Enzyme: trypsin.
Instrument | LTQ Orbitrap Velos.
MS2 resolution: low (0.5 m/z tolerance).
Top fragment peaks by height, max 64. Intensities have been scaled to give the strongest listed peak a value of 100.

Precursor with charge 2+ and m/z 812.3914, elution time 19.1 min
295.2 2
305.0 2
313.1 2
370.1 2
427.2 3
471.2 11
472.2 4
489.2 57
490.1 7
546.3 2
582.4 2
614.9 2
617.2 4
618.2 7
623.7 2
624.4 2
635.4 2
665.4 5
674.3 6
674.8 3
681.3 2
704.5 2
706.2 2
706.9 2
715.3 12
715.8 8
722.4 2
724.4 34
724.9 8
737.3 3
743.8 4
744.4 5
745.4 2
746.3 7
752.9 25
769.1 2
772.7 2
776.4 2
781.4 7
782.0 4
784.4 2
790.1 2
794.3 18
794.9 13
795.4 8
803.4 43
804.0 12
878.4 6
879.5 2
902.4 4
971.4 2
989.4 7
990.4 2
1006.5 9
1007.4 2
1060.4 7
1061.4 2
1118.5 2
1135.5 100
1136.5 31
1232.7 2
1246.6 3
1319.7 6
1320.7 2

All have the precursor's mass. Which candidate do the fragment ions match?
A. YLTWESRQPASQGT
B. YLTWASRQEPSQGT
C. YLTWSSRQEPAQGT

YLTWASRQEPSQGT, candidate B.

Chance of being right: 99%
Fragment matches:
y(5)-H2O 471.2
y(5) 489.2
y(5) iso1 490.1
b(4)-H2O 546.3
b(5)-H2O 617.2
y(6) 618.2
y(11)²⁺ 623.7
b(5) 635.4
y(12)²⁺ 674.3
b(12)-H2O²⁺ 715.3
b(12)²⁺ 724.4
y(7) 746.3
b(13)²⁺ 752.9
parent-H2O²⁺ 803.4
b(7) 878.4
b(7) iso1 879.5
y(8) 902.4
y(9)-H2O 971.4
b(8) 1006.5
b(8) iso1 1007.4
y(10) 1060.4
y(10) iso1 1061.4
b(9)-NH3 1118.5
b(9) 1135.5
b(9) iso1 1136.5
b(10) 1232.7
y(11) 1246.6
b(11) 1319.7
b(11) iso1 1320.7